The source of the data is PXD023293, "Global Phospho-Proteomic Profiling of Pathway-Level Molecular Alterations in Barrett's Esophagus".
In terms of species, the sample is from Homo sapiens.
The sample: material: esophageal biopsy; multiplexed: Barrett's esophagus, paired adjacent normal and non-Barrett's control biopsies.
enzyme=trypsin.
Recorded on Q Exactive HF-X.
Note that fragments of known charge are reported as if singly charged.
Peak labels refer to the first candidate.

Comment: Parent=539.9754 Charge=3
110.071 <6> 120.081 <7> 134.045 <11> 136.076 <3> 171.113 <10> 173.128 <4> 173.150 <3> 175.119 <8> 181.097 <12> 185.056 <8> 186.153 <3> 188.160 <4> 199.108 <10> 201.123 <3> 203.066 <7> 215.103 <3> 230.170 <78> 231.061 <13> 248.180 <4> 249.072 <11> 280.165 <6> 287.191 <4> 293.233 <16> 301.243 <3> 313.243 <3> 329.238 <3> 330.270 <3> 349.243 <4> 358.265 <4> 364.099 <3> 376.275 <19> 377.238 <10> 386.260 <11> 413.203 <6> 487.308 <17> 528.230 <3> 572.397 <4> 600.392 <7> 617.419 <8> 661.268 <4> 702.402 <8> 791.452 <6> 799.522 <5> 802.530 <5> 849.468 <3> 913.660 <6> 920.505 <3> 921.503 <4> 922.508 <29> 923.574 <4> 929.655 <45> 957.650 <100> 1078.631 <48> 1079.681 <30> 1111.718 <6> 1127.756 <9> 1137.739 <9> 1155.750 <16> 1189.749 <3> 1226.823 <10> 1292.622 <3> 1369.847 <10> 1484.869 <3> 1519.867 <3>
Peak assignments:
ion	m/z
y1	134.045
intact tag	230.170
y2-H2O	231.061
y2	249.072
b1	287.191
a2	358.265
y3	364.099
b2	386.260
internal PTVD	413.203
b3	487.308
internal PTVDD	528.230
a4	572.397
b4	600.392
y6	661.268
a5	929.655
b5	957.650
a7	1127.756
b7-H2O	1137.739
b7	1155.750
b9	1369.847
b10	1484.869
Likeliest peptide: (+229.16)-GVTIK(+229.16)PTVDDD (high)
Mods: a TMT 6/10/11-plex tag on the N-terminus and a TMT 6/10/11-plex tag on K5
Formula: C65[13C]8H122N14[15N]2O24
Monoisotopic mass: 1616.9027 Da
Error: +1.0 ppm
Matched intensity: 52%
Cleavages seen: 9 of 10
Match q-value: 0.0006
Observed mass: 1616.904 Da
Residues the ladder does not order: P6-T7